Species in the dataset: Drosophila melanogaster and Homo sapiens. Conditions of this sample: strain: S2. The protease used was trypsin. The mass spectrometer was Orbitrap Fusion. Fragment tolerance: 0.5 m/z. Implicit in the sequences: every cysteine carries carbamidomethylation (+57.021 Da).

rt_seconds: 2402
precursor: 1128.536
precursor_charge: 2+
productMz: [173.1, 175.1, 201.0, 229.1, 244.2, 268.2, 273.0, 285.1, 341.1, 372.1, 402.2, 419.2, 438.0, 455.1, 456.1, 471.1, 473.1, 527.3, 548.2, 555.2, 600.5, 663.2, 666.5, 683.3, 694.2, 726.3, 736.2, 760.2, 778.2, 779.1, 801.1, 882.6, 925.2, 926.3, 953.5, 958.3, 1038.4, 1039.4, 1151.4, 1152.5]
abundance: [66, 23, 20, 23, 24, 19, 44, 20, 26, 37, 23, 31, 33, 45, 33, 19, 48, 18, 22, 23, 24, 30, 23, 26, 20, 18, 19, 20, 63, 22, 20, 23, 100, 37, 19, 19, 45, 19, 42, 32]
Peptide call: TVSNAVEAWM[Oxidation]LLFDDEMLR
Chance of being right: 0.99
Formula: C99H154N24O32S2
Bond coverage: 12 of 18
Measured neutral mass: 2255.057 Da
Residues the ladder does not order: T1-V2, S3-N4, V6-W9, M17-L18
Fragment annotation:
a2: 173.1
y1: 175.1
b2: 201.0
b4: 402.2
y3: 419.2
b5-H2O: 455.1
b5: 473.1
y4: 548.2
b6-NH3: 555.2
y5: 663.2
b7-H2O: 683.3
y6-H2O: 760.2
y6: 778.2
y6 iso1: 779.1
y7: 925.2
y7 iso1: 926.3
b9: 958.3
y8: 1038.4
y8 iso1: 1039.4
y9: 1151.4
y9 iso1: 1152.5